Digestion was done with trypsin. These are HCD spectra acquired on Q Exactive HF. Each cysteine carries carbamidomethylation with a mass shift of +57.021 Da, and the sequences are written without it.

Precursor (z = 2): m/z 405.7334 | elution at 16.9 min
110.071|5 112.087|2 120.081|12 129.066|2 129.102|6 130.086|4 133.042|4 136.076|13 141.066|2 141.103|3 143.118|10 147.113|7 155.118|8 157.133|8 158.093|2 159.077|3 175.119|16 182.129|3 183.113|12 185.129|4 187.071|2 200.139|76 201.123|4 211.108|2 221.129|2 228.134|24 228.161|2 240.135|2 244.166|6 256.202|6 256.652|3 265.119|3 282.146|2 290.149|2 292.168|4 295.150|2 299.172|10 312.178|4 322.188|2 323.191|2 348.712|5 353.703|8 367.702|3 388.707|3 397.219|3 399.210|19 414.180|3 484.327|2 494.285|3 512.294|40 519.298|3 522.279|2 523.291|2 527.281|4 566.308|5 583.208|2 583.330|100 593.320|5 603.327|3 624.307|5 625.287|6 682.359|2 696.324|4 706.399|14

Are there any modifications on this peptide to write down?
No modifications to list.

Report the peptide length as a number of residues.
It contains 7 residues.

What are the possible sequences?
NLALSHR
ID confidence: near certain, 99%

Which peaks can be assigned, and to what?
110.071 [H immonium]; 112.087 [R-NH3 immonium]; 157.133 [int(LA-CO)]; 158.093 [y1-NH3]; 175.119 [y1]; 183.113 [int(LS-H2O)]; 185.129 [int(LA)]; 200.139 [a2]; 201.123 [int(LS)]; 211.108 [b2-NH3]; 228.134 [b2]; 256.652 [y4++]; 282.146 [b3-NH3]; 292.168 [y5++]; 295.150 [y2-NH3]; 299.172 [b3]; 312.178 [y2]; 348.712 [y6++]; 397.219 [prec-NH3++]; 399.210 [y3]; 494.285 [y4-H2O]; 512.294 [y4]; 566.308 [y5-NH3]; 583.330 [y5]

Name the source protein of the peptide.
Kynurenine 3-monooxygenase (LOC118284117, A0A8D3ARZ4), residues 58 to 64; number of other genes with the same peptide: 2.

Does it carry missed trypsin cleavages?
No missed sites.

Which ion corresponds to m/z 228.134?
At m/z 228.134: b2, corresponding to the first 2 residues (NL), charge 1+.

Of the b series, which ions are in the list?
b2 and b3.